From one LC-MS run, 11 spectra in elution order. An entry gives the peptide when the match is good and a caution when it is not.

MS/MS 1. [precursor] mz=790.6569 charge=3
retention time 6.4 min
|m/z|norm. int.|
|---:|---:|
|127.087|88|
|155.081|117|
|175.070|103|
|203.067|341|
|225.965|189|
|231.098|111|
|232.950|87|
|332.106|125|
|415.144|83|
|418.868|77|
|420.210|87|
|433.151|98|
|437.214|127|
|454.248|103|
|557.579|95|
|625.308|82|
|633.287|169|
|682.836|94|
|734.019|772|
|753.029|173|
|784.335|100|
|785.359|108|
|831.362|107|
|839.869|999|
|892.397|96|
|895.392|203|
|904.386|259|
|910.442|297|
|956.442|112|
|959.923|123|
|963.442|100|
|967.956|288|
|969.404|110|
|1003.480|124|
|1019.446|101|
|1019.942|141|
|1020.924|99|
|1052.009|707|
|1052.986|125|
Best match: SDETEEPMETEQANDKDGESK picked at isotope +1
Assignment confidence: strong
Explained peaks: a2 175.070, b2 203.067, b3 332.106, b4-H2O 415.144, y4 420.210, b4 433.151, prec-H2O+++ 784.335, y15-NH3++ 831.362, y15++ 839.869, y8 892.397, y16-H2O++ 895.392, y16++ 904.386, y9 963.442, y18++ 1019.446, y18++ iso1 1019.942

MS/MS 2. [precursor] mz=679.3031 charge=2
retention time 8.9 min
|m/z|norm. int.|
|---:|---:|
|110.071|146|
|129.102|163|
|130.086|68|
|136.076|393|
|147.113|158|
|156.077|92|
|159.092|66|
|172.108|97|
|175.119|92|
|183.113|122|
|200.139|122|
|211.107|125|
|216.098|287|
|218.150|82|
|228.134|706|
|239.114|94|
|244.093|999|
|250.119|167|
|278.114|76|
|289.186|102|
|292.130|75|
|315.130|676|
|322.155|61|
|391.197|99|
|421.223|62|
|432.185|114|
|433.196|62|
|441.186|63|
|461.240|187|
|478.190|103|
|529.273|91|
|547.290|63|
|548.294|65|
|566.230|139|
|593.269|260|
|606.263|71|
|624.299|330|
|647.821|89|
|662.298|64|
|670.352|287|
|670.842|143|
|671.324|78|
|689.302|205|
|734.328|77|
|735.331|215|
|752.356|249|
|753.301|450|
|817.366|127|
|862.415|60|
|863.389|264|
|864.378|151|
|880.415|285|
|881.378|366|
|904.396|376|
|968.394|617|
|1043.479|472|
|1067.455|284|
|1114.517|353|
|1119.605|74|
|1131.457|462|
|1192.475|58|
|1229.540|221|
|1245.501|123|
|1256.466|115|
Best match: [Carbamidomethyl]-ADAYQQYGDAAK
Assignment confidence: strong
Explained peaks: y1-H2O 129.102, y1-NH3 130.086, immonium Y 136.076, y1 147.113, y2-H2O 200.139, a2 216.098, y2 218.150, b2 244.093, y3 289.186, int(YQ) 292.130, b3 315.130, y5 461.240, b4 478.190, y6 624.299, y7-NH3 735.331, y7 752.356, y8-NH3 863.389, y8 880.415, y9 1043.479, y10 1114.517, y11 1229.540

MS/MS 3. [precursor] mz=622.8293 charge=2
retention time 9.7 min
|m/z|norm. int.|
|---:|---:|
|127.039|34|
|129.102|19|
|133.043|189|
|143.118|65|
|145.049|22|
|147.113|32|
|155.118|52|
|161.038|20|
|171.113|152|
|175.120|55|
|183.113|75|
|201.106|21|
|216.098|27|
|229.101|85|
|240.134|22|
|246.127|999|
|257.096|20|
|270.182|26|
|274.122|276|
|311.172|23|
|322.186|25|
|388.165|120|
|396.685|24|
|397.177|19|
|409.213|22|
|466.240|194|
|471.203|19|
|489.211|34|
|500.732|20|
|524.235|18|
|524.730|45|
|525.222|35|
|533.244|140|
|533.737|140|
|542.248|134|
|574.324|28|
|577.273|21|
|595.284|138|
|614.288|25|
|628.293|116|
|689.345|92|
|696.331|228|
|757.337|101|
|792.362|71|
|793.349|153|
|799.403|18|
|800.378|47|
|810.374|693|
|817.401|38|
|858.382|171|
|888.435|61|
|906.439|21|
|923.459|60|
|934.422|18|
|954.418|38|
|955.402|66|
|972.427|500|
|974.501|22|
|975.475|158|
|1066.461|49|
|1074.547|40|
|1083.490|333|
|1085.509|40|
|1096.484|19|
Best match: VAVSAQN[Deamidated]AEQVK
Assignment confidence: strong
Explained peaks: y1-H2O 129.102, a2 143.118, y1 147.113, b2 171.113, b3 270.182, y7++ 409.213, y5 574.324, y6 689.345, y7-H2O 799.403, y7-NH3 800.378, y7 817.401, y8 888.435, y9 975.475, y10 1074.547

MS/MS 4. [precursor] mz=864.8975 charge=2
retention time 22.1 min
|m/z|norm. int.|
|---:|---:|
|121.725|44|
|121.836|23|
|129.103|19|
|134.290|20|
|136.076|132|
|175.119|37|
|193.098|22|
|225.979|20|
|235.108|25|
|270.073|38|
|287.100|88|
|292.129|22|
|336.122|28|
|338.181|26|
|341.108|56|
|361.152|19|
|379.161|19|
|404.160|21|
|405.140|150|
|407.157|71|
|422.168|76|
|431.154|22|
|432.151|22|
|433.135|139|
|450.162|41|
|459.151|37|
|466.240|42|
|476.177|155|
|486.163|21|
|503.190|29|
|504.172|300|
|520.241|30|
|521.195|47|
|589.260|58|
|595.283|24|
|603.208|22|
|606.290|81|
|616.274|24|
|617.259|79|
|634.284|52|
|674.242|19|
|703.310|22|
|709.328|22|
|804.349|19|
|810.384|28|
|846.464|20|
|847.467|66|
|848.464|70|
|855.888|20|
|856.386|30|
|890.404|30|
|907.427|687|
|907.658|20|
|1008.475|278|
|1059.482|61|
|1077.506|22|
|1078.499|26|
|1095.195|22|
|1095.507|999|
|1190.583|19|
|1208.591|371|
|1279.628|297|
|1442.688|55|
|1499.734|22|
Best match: NN[Deamidated]GYAISTPTNEQYR
Assignment confidence: very strong
Explained peaks: immonium Y 136.076, y1 175.119, int(YA) 235.108, b3-NH3 270.073, b3 287.100, int(QY) 292.129, int(N[Deamidated]GY) 336.122, y2 338.181, int(N[Deamidated]GYA) 407.157, a4 422.168, b4-H2O 432.151, b4-NH3 433.135, b4 450.162, y3 466.240, b5-H2O 503.190, b5-NH3 504.172, b5 521.195, y4 595.283, a6 606.290, b6-H2O 616.274, b6-NH3 617.259, b6 634.284, b7-H2O 703.310, y5 709.328, b8-H2O 804.349, prec-H2O++ 855.888, prec-NH3++ 856.386, y7-NH3 890.404, y7 907.427, y8 1008.475, y9-H2O 1077.506, y9 1095.507, y10-H2O 1190.583, y10 1208.591, y11 1279.628, y12 1442.688

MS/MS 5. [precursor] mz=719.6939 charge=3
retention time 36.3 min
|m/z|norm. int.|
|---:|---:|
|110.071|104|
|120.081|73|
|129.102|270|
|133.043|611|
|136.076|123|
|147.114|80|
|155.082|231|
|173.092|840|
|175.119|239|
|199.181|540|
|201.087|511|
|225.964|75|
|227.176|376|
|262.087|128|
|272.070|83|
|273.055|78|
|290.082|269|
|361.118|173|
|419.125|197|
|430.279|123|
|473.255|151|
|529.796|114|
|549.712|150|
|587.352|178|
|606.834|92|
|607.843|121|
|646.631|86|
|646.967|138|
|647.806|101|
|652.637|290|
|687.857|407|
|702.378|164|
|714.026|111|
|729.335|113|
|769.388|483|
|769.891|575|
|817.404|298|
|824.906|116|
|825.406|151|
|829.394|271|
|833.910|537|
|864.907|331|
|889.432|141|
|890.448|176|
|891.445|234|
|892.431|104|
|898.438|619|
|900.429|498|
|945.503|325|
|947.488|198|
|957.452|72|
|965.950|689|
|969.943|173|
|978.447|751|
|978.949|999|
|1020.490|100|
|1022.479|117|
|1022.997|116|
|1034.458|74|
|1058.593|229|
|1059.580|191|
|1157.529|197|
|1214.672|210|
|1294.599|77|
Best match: LLMAASIYHHEMNTDAALR
Assignment confidence: very strong
Explained peaks: immonium H 110.071, immonium Y 136.076, y1 175.119, a2 199.181, b2 227.176, y4 430.279, y11++ 647.806, prec-NH3+++ 714.026, y12++ 729.335, y14++ 829.394, y15++ 864.907, y8 891.445, y16++ 900.429, y17++ 965.950, y9 1020.490, y10 1157.529, y11 1294.599

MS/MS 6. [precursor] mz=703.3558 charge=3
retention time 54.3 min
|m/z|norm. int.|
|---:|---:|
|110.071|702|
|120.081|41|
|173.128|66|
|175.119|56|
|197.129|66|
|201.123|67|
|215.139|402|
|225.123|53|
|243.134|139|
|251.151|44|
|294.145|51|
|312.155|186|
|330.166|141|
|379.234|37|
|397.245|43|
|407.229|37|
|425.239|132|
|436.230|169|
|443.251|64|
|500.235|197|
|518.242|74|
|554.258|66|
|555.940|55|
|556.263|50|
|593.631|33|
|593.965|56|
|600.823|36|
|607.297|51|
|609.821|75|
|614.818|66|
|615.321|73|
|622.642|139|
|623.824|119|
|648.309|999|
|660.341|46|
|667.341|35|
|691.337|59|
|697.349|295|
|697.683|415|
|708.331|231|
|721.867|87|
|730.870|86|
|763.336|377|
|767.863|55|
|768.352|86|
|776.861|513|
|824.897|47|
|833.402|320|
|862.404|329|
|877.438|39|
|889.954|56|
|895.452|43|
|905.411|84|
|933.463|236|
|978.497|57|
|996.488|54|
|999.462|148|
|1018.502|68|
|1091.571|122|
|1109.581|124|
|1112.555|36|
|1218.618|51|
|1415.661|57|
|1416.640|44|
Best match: ELSILHSDTLHVDPDNFR
Assignment confidence: very strong
Explained peaks: immonium H 110.071, immonium F 120.081, int(LS-CO) 173.128, y1 175.119, int(LS) 201.123, a2 215.139, b2-H2O 225.123, b2 243.134, int(LH) 251.151, b3-H2O 312.155, b3 330.166, b4-H2O 425.239, y3 436.230, b4 443.251, y8++ 500.235, y15+++ 593.631, y15+++ iso1 593.965, y10++ 607.297, b11-H2O++ 614.818, b11-H2O++ iso1 615.321, y16+++ 622.642, b11++ 623.824, y5 648.309, y17+++ 660.341, prec-H2O+++ 697.349, prec-NH3+++ 697.683, y12++ 708.331, b13-H2O++ 721.867, b13++ 730.870, y6 763.336, y13-NH3++ 768.352, y13++ 776.861, y14++ 833.402, y7 862.404, b8-H2O 877.438, b8 895.452, y16++ 933.463, b9-H2O 978.497, y8 999.462, b10-H2O 1091.571, b10 1109.581, y9 1112.555, y12 1415.661

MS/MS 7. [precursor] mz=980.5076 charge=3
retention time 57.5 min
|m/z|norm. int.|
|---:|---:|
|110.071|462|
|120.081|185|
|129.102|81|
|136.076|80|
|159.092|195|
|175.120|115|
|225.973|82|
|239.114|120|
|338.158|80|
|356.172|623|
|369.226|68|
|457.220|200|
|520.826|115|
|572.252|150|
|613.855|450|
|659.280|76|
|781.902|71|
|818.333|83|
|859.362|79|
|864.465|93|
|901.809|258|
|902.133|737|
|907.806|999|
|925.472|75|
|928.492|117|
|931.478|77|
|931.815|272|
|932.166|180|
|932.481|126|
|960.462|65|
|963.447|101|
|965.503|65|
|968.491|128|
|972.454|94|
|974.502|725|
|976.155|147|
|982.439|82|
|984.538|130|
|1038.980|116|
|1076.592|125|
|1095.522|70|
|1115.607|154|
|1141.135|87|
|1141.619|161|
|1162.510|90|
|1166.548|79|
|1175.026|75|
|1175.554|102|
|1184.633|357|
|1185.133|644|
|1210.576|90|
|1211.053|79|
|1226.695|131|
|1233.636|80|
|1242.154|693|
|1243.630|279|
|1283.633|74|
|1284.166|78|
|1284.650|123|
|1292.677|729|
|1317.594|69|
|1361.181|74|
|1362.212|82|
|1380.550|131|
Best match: FAHTN[Deamidated]SEALLQSQGIDGEGVVLFRPPR
Assignment confidence: strong
Explained peaks: immonium H 110.071, immonium F 120.081, y1 175.120, int(HT) 239.114, b3-H2O 338.158, b3 356.172, y3 369.226, b4 457.220, y9++ 520.826, b5 572.252, y11++ 613.855, b6 659.280, b8 859.362, y25+++ 907.806, b9 972.454, prec-H2O+++ 974.502, y18++ 984.538, y20++ 1076.592, y21++ 1141.135, y22++ 1184.633, y22++ iso1 1185.133, y11 1226.695, y23-NH3++ 1233.636, y23++ 1242.154, y24-NH3++ 1284.166, y24++ 1292.677

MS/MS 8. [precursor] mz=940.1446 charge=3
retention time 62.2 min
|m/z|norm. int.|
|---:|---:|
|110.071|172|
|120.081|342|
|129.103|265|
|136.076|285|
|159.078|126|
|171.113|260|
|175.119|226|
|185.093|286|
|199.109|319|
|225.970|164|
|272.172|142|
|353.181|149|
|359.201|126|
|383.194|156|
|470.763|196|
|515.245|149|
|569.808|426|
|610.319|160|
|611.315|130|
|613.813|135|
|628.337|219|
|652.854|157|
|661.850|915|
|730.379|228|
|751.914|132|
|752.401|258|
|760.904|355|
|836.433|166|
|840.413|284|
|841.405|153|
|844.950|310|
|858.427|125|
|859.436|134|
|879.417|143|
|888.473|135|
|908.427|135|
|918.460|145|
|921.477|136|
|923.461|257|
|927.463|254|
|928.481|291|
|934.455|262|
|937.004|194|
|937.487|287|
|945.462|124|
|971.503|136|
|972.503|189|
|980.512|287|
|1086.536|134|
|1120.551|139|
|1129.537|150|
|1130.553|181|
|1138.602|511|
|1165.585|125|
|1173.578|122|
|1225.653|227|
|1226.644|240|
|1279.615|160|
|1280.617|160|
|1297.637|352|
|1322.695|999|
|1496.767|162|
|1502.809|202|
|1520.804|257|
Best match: GTLDQLTESPSPAPTPSPTPLEELSPR picked at isotope +1
Assignment confidence: very strong
Explained peaks: b2 159.078, int(PT-CO) 171.113, y1 175.119, int(SP) 185.093, int(PT) 199.109, y2 272.172, int(PSPA) 353.181, y3 359.201, int(PTPS) 383.194, y8++ 470.763, b5 515.245, y10++ 569.808, b6-H2O 610.319, b6-NH3 611.315, b6 628.337, y12-H2O++ 652.854, y12++ 661.850, y6 730.379, y14-H2O++ 751.914, y14-NH3++ 752.401, y14++ 760.904, y16-NH3++ 836.433, b8-H2O 840.413, b8-NH3 841.405, y16++ 844.950, b8 858.427, b8 iso1 859.436, y17++ 888.473, b9-H2O 927.463, y18-NH3++ 928.481, y18++ 937.004, b9 945.462, y19-H2O++ 971.503, y19++ 980.512, y21-H2O++ 1086.536, b11 1129.537, y10 1138.602, y11 1225.653, b13-H2O 1279.615, b13-NH3 1280.617, b13 1297.637, y12 1322.695, y14-H2O 1502.809, y14 1520.804

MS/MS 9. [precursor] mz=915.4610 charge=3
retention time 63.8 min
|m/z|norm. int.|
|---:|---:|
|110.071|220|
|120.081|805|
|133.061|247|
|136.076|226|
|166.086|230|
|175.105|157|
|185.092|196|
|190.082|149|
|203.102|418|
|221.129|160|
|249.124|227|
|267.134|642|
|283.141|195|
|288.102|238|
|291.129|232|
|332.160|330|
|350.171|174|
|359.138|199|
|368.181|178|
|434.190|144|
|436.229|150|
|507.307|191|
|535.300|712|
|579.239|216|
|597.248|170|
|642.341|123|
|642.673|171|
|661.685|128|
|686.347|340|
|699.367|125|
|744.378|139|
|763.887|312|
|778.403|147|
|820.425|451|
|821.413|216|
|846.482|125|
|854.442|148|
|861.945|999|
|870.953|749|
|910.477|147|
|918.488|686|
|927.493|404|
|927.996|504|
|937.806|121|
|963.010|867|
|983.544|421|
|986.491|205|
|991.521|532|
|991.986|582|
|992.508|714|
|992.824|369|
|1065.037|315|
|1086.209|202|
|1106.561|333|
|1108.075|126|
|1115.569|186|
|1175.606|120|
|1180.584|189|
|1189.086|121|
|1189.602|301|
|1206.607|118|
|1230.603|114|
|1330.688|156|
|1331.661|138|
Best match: LGQHVPTLHPTSEELTIAGM[Oxidation]TFTTF
Assignment confidence: very strong
Explained peaks: immonium H 110.071, immonium F 120.081, y1 166.086, int(TT-H2O) 185.092, int(TT) 203.102, y2-H2O 249.124, y2 267.134, y3-H2O 350.171, y3 368.181, b4 436.229, a5 507.307, b5 535.300, b13++ 699.367, b14++ 763.887, b15++ 820.425, b8 846.482, b16-H2O++ 861.945, b16++ 870.953, b17-H2O++ 918.488, b17++ 927.493, b17++ iso1 927.996, b18++ 963.010, b9 983.544, b19++ 991.521, b20++ 1065.037, b21-H2O++ 1106.561, b21++ 1115.569, b22-NH3++ 1180.584, b22++ 1189.086, b23-H2O++ 1230.603

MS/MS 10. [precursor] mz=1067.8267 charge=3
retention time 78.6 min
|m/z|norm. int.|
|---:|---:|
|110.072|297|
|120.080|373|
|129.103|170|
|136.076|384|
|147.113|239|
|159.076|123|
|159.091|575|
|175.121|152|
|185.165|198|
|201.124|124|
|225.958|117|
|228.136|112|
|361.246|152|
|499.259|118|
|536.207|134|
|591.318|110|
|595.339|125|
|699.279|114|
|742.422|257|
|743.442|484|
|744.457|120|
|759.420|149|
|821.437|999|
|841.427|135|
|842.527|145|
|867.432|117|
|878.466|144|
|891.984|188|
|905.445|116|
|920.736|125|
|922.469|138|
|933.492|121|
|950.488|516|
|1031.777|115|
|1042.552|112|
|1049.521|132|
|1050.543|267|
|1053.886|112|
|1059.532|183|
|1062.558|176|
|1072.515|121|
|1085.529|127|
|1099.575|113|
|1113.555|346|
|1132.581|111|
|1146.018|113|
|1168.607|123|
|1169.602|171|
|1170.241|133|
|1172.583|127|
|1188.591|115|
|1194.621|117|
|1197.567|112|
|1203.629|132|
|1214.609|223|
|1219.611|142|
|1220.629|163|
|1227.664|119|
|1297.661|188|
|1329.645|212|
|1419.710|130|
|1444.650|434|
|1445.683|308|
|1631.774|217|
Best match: VINDGLFYYEQDLWDDTYEPEYATIK picked at isotope +1
Assignment confidence: strong
Explained peaks: immonium F 120.080, y1-H2O 129.103, immonium Y 136.076, y1 147.113, immonium W 159.091, a2 185.165, int(IN) 228.136, y3 361.246, b5 499.259, y5 595.339, y7 821.437, b8-NH3 905.445, b8 922.469, y8 950.488, b9 1085.529, y9 1113.555, b10-NH3 1197.567, y10 1214.609, y11 1329.645, y12 1444.650

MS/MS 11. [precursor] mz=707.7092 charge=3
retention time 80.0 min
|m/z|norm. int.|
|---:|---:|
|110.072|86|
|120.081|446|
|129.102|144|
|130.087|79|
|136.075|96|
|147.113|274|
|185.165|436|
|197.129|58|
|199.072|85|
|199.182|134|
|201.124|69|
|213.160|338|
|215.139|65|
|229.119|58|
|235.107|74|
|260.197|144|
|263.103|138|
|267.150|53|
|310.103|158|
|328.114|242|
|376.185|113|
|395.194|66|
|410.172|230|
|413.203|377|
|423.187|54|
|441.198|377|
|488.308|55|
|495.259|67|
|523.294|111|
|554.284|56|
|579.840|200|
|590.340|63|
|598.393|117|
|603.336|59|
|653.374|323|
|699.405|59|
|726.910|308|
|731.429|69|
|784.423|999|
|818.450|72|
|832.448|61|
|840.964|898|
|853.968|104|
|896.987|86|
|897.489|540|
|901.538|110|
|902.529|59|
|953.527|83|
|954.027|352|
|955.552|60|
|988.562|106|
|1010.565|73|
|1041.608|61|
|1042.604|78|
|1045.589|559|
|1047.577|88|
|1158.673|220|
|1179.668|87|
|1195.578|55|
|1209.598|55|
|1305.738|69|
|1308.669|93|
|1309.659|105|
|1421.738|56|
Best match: ES[Dehydrated]EIIDFFLGSGLKDEVLK
Assignment confidence: weak
Not ruled out: ESE[Dehydrated]IIDFFLGSGLKDEVLK (very weak); E[Dehydrated]SEIIDFFLGSGLKDEVLK (very weak)
Explained peaks (top candidate): immonium F 120.081, y1-H2O 129.102, y1-NH3 130.087, y1 147.113, int(VL-CO) 185.165, b2 199.072, int(ID-CO) 201.124, int(VL) 213.160, int(ID) 229.119, int(DF-CO) 235.107, y2 260.197, int(DF) 263.103, b3-H2O 310.103, b3 328.114, int(IDF) 376.185, int(DFF) 410.172, a4 413.203, b4-H2O 423.187, b4 441.198, y4 488.308, y10++ 523.294, b5 554.284, y11++ 579.840, y5 603.336, y12++ 653.374, y13++ 726.910, y6 731.429, y14++ 784.423, y15-NH3++ 832.448, y15++ 840.964, y8 901.538, y9 988.562, y10 1045.589, y11 1158.673, y12 1305.738

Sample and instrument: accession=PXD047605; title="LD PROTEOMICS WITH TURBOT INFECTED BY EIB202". Taxon: Scophthalmus maximus. Turbot were injected intraperitoneally with PBS, live Edwardsiella piscicida EIB202, or inactivated EIB202 to test how immune stimulation changes the liver lipid droplet proteome. Liver lipid droplets were isolated 48 hours after injection and analysed by label-free quantitative proteomics. The sample: material: liver lipid droplets; time: 48 hours post-injection; treatment: PBS injection (control). The protease here was trypsin. Recorded with HCD fragmentation (instrument: Q Exactive HF).